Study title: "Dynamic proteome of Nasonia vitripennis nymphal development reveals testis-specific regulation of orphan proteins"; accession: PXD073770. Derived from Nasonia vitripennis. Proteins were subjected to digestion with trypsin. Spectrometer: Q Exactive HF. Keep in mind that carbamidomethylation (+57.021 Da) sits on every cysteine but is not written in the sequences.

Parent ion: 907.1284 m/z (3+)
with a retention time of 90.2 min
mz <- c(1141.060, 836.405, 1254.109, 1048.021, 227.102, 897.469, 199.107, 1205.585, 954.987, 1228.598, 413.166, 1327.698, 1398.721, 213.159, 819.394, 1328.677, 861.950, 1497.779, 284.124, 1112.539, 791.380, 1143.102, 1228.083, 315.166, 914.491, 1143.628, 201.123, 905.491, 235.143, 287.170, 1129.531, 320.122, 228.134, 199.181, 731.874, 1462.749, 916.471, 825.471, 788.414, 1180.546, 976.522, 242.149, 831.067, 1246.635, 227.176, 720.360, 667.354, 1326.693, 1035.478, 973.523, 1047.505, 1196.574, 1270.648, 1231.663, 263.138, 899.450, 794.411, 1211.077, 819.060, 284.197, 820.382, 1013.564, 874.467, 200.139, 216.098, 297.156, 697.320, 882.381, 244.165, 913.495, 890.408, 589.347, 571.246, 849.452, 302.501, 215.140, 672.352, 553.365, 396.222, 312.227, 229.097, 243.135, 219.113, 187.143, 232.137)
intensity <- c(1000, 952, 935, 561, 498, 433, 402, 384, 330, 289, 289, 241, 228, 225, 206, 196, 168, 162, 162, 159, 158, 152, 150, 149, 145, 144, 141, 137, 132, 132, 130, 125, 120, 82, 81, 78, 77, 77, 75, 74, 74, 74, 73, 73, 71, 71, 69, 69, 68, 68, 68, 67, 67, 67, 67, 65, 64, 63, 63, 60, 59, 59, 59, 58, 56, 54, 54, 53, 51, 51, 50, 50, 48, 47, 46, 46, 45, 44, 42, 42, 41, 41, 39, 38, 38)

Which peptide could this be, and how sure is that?
#1 IVPEGEWDAFIETMRENLPVAFR [90%]

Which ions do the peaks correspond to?
b2 (213.159), internal PEG (284.124), internal PEGE (413.166), y5 (589.347), y11(2+) (667.354), y12(2+) (731.874), y13(2+) (788.414), y21(3+) (836.405), y14(2+) (861.950), y15(2+) (897.469), y16(2+) (954.987), y17(2+) (1048.021), y18(2+) (1112.539), y19(2+) (1141.060), y20-H2O(2+) (1196.574), y20(2+) (1205.585), y21(2+) (1254.109), y12 (1462.749)